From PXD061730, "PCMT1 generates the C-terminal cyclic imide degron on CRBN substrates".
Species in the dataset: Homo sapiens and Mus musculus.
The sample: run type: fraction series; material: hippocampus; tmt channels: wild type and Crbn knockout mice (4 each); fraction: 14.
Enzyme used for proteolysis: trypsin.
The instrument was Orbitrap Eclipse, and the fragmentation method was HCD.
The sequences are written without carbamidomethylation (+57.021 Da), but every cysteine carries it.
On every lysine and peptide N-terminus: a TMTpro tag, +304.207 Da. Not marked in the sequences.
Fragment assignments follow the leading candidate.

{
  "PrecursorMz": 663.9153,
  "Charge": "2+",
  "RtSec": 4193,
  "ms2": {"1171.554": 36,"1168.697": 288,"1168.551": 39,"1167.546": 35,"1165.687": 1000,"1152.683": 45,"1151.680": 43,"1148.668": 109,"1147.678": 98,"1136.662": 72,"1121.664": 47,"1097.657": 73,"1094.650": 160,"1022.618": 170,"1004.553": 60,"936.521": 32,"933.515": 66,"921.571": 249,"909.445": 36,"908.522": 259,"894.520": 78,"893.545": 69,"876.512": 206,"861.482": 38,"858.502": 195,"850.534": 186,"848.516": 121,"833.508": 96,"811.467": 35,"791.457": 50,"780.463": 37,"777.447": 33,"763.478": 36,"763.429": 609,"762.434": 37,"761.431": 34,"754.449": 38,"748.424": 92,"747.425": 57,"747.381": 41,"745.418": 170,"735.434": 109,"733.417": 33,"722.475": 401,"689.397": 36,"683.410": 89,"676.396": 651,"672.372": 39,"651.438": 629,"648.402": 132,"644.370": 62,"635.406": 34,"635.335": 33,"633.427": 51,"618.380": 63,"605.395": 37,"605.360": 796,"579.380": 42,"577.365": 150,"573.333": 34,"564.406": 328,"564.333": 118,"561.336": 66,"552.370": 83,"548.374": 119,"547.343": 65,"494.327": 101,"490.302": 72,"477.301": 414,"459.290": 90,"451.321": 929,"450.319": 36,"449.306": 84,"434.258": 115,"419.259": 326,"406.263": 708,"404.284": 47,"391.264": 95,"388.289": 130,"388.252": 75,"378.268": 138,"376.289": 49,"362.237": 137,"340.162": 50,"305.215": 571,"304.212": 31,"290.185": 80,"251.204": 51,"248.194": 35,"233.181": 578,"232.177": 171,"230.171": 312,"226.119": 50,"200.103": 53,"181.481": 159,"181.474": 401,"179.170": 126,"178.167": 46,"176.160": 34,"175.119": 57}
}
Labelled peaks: y1 = 451.321; y2 = 564.406; y3 = 651.438; y4 = 722.475; y5 = 850.534; y6 = 921.571; b1 = 406.263; b2 = 477.301; b3 = 605.360; b4 = 676.396; b5 = 763.429; b6 = 876.512; y3-H2O = 633.427; y5-NH3 = 833.508; b2-H2O = 459.290; b5-H2O = 745.418; b6-H2O = 858.502; a1 = 378.268; a2 = 449.306; a3 = 577.365; a4 = 648.402; a5 = 735.434; a6 = 848.516; int. AQ = 200.103; tag ion = 305.215
Candidate sequences:
  TAQASLK (almost certain)
Modified residues: only the fixed ones
Chemical formula: C46[13C]14H105N11[15N]4O17
Calculated mass: 1325.8164 Da
Precursor mass error: -0.3 ppm
Bonds covered: 6 of 6
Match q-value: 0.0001
Neutral mass: 1325.816 Da